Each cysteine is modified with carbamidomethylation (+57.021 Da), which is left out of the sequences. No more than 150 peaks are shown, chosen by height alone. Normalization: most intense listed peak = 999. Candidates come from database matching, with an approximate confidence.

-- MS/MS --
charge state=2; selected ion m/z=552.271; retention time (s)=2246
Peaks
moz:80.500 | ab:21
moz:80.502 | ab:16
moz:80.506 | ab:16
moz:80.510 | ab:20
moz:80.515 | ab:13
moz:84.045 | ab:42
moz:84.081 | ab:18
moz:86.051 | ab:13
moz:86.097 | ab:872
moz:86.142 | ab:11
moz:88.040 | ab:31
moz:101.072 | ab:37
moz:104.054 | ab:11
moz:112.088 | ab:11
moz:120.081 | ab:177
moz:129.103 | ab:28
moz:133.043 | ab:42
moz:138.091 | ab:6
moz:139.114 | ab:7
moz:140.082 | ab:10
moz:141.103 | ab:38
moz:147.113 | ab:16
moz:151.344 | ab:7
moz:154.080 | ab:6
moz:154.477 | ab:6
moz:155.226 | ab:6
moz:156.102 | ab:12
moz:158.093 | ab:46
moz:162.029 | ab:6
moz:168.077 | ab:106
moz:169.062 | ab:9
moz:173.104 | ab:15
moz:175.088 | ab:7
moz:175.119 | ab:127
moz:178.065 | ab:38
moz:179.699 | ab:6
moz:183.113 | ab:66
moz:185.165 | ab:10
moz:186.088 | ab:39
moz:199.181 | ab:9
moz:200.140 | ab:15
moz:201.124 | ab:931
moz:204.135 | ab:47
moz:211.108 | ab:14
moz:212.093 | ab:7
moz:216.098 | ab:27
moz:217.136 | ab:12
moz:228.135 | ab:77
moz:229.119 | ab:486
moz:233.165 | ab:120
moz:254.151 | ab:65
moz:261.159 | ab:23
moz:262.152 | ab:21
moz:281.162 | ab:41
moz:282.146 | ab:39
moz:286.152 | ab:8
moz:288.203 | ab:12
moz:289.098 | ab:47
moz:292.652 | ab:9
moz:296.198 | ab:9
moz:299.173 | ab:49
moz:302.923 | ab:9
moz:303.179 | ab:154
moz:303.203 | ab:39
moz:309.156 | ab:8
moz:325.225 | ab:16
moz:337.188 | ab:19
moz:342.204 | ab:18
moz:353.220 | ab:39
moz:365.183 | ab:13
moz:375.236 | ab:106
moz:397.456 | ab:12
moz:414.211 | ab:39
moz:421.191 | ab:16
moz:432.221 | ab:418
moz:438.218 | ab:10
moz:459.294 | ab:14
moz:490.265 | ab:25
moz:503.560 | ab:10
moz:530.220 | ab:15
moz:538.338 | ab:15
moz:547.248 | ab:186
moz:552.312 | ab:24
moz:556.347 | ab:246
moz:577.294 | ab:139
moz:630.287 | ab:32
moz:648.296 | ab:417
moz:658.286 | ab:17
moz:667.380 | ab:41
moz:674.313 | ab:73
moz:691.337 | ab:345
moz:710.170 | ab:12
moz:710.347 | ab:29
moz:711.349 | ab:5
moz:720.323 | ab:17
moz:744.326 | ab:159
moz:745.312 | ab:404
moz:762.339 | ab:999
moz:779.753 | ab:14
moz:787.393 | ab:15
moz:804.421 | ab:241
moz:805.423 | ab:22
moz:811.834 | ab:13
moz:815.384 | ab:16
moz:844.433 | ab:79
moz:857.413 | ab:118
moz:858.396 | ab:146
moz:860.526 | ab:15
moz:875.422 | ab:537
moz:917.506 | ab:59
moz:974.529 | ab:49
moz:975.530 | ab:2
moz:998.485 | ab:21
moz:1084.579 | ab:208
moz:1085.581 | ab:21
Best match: DLLNTDEGAR 99%
Mods: none
Molecular formula: C44H74N14O19
Calculated monoisotopic mass: 1102.5255 Da
Matched intensity: 64%
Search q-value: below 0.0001
Protein: Aminopeptidase (FUT82_05880, A0A0B7GV72)
Residues whose order the peaks leave open: D1-L2, G8-A9
Annotated peaks: y1 175.119, y3 303.179, y4 432.221, y5 547.248, y6 648.296, y7 762.339, y8 875.422, y8 2+ 438.218, b2 229.119, b3 342.204, y1-NH3 158.093, y3-NH3 286.152, y4-H2O 414.211, y5-NH3 530.220, y6-H2O 630.287, y7-H2O 744.326, y7-NH3 745.312, y8-H2O 857.413, b2-H2O 211.108, a1 88.040, a2 201.124, int. LN-CO 200.140, int. NT 216.098, int. LN 228.135, imm E-H2O 84.045, imm L/I 86.097, imm R-NH3 112.088
Probably mixed in: QGILNSDISR (2+, m/z 551.80): b2 186.088, y2 262.152, b3 299.173, y3 375.236, y4 490.265, y5 577.294, y6 691.337, y7 804.421, y8 917.506, y9 974.529

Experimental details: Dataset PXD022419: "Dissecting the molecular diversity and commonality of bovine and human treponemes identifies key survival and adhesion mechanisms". Digestion protease: trypsin. MS instrument: Q Exactive.